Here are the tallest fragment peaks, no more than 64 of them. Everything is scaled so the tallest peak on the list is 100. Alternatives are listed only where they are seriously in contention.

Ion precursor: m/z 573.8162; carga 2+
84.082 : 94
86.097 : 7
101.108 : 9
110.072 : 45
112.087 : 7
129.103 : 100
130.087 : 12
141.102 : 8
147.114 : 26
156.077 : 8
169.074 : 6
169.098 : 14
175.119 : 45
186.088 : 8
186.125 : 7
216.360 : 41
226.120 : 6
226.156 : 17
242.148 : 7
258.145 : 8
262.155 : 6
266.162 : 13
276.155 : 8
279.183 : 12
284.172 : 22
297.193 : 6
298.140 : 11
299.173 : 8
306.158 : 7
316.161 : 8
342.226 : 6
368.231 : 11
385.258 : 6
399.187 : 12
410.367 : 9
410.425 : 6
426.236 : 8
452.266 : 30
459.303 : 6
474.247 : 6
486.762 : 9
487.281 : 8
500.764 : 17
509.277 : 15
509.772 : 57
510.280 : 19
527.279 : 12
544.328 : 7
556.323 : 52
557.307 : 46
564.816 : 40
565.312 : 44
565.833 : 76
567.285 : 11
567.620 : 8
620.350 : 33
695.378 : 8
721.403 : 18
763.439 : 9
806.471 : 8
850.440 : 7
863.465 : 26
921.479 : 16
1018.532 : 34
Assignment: KPAETPAPAHK (0.99)
Matched intensity: 63%
Protein's organism: Mus musculus
Peak assignments: immonium K-NH3 at 84.082 | a1 at 101.108 | immonium H at 110.072 | y1-H2O at 129.103 | y1-NH3 at 130.087 | internal-PA-CO at 141.102 | y1 at 147.114 | internal-PA at 169.098 | b2 at 226.156 | y5++ at 262.155 | y2-H2O at 266.162 | b3-H2O at 279.183 | y2 at 284.172 | b3 at 297.193 | internal-PAE at 298.140 | internal-PAH at 306.158 | internal-PAET at 399.187 | b4 at 426.236 | y4 at 452.266 | internal-PAPAH at 474.247 | b10++ at 500.764 | b5-H2O at 509.277 | y10++ at 509.772 | b5 at 527.279 | prec-H2O++ at 564.816 | prec-NH3++ at 565.312 | y6 at 620.350 | b7 at 695.378 | y7 at 721.403 | y8 at 850.440 | b9 at 863.465 | y9 at 921.479 | y10 at 1018.532

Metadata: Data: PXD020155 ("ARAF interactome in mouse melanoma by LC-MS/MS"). Organism of origin: Mus musculus. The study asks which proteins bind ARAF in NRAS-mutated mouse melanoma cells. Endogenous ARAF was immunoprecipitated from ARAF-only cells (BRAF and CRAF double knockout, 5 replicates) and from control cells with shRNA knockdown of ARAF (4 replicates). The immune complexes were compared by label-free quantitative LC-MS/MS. Sample conditions: strain: NRAS-mutated mouse melanoma cells; material: cultured melanoma cells; medium: HAM F-12 with 10% fetal bovine serum; extract: anti-ARAF immunoprecipitation, on-bead tryptic digest. Protease for the digest: trypsin. Setup: Q Exactive HF-X, HCD.